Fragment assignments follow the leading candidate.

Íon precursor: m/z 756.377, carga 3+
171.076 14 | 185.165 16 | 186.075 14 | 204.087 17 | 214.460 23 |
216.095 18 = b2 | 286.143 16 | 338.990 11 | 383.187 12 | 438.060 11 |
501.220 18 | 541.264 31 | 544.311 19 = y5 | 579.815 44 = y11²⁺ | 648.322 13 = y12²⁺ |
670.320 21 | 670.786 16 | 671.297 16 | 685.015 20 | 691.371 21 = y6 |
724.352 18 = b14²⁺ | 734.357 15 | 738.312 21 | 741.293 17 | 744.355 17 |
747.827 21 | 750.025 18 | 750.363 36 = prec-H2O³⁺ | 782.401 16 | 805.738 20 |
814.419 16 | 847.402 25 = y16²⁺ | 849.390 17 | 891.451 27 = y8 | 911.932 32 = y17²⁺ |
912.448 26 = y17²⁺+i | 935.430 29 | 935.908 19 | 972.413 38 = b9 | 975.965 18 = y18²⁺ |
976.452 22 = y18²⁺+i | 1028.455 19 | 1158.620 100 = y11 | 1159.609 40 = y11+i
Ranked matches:
* TNTKESSSHHPGIAEFPSRGK	0.99
Modified residues: none
Chemical formula: C96H151N31O33
Cleavages seen: 10 of 20
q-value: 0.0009
Source protein: Fibrinogen alpha chain (FGA, P02671)
Protein's organism: Homo sapiens
Precursor neutral mass: 2266.109 Da
Order taken from the database: T1-N2, S6-H9, P11-I13, P17-K21

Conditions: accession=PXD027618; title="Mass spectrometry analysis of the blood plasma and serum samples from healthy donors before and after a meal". Sample organism: Homo sapiens. Experimental condition: material: blood serum; clinical group: healthy; extract: endogenous peptides (below 10 kDa ultrafiltrate, C18 desalted). These are peptides measured without any protease digest. MS instrument: Q Exactive HF.